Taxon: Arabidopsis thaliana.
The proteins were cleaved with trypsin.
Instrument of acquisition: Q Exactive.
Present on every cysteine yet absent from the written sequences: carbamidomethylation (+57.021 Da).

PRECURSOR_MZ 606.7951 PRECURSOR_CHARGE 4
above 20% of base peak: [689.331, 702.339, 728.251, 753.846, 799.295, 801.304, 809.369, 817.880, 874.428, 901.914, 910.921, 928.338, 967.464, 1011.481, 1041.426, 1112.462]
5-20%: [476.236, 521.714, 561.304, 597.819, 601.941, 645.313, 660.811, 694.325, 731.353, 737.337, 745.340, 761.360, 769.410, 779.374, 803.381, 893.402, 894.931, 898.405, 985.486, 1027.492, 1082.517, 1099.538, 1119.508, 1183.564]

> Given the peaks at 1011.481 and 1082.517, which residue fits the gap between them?
For a gap of 71.036, the match is alanine (A), with residue mass 71.037.

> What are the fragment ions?
476.236 (y(4)), 645.313 (y(17)+++), 660.811 (y(12)++), 689.331 (y(13)++), 694.325 (y(18)+++), 702.339 (y(6)), 737.337 (y(19)+++), 745.340 (y(14)-NH3++), 753.846 (y(14)++), 803.381 (y(7)), 809.369 (y(15)-NH3++), 817.880 (y(15)++), 874.428 (y(8)), 901.914 (b(16)-NH3++), 910.921 (y(16)++), 967.464 (y(17)++), 1011.481 (y(9)), 1082.517 (y(10)), 1183.564 (y(11))

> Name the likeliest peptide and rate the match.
{"TLEFLWQEGHTAHATPEEAEK": "firm, 99%"}

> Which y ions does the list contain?
y4, y6, y7, y8, y9, y10, y11, y12, y13, y14, y15, y16, y17, y18 and y19.

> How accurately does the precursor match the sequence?
Theory gives m/z 606.7921; the error is then +4.9 ppm.

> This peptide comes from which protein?
Proline--tRNA ligase, chloroplastic/mitochondrial (OVA6, Q9FYR6), residues 212 to 232 (not unique: other genes encoding it, 1).

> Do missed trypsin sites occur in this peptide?
The peptide contains none.